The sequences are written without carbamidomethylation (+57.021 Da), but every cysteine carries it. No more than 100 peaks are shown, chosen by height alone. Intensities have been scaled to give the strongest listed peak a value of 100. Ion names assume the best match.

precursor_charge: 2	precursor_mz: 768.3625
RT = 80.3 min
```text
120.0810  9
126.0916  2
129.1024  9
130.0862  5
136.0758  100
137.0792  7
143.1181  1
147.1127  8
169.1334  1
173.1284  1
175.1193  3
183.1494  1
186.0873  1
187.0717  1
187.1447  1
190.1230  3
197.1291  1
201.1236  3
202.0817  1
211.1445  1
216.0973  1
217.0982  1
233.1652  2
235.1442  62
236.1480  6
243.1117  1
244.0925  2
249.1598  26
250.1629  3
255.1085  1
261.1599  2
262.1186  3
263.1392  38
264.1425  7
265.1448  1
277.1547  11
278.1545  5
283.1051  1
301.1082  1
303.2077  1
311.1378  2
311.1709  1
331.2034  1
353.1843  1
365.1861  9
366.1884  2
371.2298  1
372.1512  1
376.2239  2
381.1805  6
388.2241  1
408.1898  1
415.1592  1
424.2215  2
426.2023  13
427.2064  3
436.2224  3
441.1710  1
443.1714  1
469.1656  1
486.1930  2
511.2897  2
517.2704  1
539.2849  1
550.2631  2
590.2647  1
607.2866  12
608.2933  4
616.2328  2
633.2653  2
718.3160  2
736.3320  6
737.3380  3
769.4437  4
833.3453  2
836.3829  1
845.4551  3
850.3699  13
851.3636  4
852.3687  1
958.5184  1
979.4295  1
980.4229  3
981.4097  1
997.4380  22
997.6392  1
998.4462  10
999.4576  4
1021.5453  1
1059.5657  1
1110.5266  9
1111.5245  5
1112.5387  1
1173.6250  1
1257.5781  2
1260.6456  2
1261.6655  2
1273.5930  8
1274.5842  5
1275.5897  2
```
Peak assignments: y1 (147.1127); y2 (278.1545); y3 (365.1861); y4 (436.2224); y5 (550.2631); y6 (607.2866); y7 (736.3320); y8 (850.3699); y9 (997.4380); y10 (1110.5266); y11 (1273.5930); b2 (263.1392); b3 (426.2023); b4 (539.2849); y1-H2O (129.1024); y1-NH3 (130.0862); y6-NH3 (590.2647); y7-H2O (718.3160); y8-NH3 (833.3453); y9-H2O (979.4295); y9-NH3 (980.4229); b3-H2O (408.1898); a2 (235.1442); a4 (511.2897); int. NA (186.0873); int. EG (187.0717); int. NE-CO (216.0973); int. LF-CO (233.1652); int. NE (244.0925); int. YL-CO (249.1598); int. LF (261.1599); int. FN (262.1186); int. YL (277.1547); int. EGNA (372.1512); int. VYL (376.2239); int. NEGN (415.1592); int. YLF (424.2215); imm(F) (120.0810); imm(Y) (136.0758); imm(Y) 13C (137.0792); a2 13C (236.1480); int. YL-CO 13C (250.1629); b2 13C (264.1425); b2 13C2 (265.1448); y3 13C (366.1884); b3 13C (427.2064); y6 13C (608.2933); y7 13C (737.3380); y9 13C (998.4462); y9 13C2 (999.4576); y10 13C (1111.5245)
Putative IDs:
1) YVYLFNEGNASMK (very strong, 99%)
Modified residues: none | Theoretical neutral mass: 1534.7126 Da | Mass error: -1.4 ppm | Share of listed intensity explained: 84% | Bond coverage: 11 of 12 | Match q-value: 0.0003 | Order taken from the database: Y1-V2

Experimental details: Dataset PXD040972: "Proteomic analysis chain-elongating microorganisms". A chain-elongating enrichment culture dominated by Clostridium kluyveri was grown in batch bioreactors with ethanol as the only substrate (or with added acetate or butyrate) to test whether the catabolic stoichiometry shifts, for example to direct ethanol-to-hexanoate conversion. Whole-cell shotgun proteomics compared biomass from the inoculum with samples taken at the start of later metabolic phases of the ethanol-only batch, each injected in technical replicate. Sample conditions: organism: Clostridium kluyveri-dominated enrichment culture; material: cell pellet; medium: mineral medium. The peptides result from digestion with trypsin. For these measurements the instrument was Q Exactive and fragmentation was done by HCD.